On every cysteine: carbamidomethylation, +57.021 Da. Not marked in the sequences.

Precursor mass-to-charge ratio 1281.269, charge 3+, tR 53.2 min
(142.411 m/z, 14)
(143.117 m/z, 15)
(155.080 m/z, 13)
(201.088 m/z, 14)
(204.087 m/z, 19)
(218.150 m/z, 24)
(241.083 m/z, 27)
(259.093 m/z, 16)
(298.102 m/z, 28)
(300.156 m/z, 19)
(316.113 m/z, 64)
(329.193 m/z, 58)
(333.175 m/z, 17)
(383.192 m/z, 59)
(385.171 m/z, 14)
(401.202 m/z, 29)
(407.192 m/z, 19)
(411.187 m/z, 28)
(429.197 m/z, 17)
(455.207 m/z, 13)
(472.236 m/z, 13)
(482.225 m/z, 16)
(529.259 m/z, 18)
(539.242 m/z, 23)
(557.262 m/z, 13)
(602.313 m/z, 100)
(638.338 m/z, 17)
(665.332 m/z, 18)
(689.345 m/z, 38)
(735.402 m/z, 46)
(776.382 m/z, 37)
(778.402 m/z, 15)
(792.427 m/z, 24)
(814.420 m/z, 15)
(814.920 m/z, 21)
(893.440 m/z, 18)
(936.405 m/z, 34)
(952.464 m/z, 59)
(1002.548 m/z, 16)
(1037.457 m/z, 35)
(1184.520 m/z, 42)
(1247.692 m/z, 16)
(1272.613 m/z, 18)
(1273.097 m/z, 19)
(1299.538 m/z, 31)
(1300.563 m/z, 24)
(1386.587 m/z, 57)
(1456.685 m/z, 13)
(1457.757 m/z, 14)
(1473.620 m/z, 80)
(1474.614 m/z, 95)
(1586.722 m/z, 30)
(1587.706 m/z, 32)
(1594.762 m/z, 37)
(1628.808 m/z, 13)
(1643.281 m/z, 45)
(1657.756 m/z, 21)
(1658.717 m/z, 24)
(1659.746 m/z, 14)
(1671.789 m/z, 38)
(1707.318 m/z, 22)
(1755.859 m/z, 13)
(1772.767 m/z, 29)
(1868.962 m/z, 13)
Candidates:
1) EEGIAGPPPDSLKPLGPN[+0.9840]DAIDALSSDFTCSSPTADAK - uncertain
Neutral mass: 3840.785 Da
Peak annotations:
602.313	y6
1474.614	y14 M+1
1473.620	y14
316.113	b3
383.192	internal-LGPN[+0.9840]
1386.587	y13
1643.281	y32^2
1184.520	y11
1671.789	y33^2
689.345	y7
1594.762	y31^2
776.382	y8
1037.457	y10
936.405	y9
1299.538	y12
1586.722	y15
401.202	a4
1772.767	y17
298.102	b3-H2O
411.187	b4-H2O
241.083	b2-H2O
218.150	y2
539.242	b6-H2O
1707.318	y34^2
1657.756	y16
300.156	internal-EGI
407.192	internal-PPPD
529.259	a6
333.175	y3
429.197	b4
482.225	b5-H2O
259.093	b2
385.171	internal-PTAD
557.262	b6
155.080	internal-GP

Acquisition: Sample species: Bos taurus. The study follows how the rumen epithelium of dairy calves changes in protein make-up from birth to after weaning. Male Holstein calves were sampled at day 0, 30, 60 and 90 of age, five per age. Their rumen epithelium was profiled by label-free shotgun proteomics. Sample conditions: strain: Holstein; material: rumen epithelium. Protein digestion was performed with trypsin. Setup: Q Exactive HF, HCD.